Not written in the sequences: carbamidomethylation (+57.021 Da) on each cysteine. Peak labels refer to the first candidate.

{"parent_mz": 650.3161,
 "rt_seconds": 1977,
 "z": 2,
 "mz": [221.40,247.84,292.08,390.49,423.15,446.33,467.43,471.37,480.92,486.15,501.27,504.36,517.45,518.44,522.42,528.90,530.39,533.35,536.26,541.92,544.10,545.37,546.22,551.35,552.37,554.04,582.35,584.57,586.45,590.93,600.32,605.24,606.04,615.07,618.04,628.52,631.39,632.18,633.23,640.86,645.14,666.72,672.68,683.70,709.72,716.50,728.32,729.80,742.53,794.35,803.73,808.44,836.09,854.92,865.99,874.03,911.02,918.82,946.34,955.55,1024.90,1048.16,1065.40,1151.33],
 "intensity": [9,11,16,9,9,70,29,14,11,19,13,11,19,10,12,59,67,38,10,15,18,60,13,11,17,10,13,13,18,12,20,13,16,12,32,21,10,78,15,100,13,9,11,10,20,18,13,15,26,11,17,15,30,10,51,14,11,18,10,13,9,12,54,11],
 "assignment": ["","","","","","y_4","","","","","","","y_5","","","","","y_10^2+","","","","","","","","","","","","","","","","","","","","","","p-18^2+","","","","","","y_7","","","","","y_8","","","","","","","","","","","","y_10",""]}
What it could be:
#1 SFFDSAQAGLEK (99%)
Modifications: none | Theoretical neutral mass: 1298.6143 Da | Share of listed intensity explained: 23% | Cleavages seen: 5 of 11 | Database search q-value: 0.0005 | Taxon: Anaerotignum neopropionicum | Neutral mass: 1298.618 Da | Order taken from the database: S1-F2, F3-D4, A6-Q7, G9-K12

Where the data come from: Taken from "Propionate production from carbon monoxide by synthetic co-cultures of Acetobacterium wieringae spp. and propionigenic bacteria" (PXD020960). Species listed for the study: Acetobacterium wieringae and Anaerotignum neopropionicum DSM 3847. The sample: strain: Acetobacterium wieringae strain JM + Anaerotignum neopropionicum DSM 3847; material: cell pellet; treatment: carbon monoxide with 20 mM acetate; medium: basal medium with 1 mM formate, 0.1 g/L yeast extract, 20 mM acetate, CO/N2/CO2 (50:30:20) headspace; time: day 15; extract: SDS lysate, in-gel trypsin digest; fraction: gel slice 3. For digestion, trypsin was used. The mass spectrometer used was LTQ Orbitrap, with CID as the fragmentation method. Fragment tolerance: 0.5 m/z.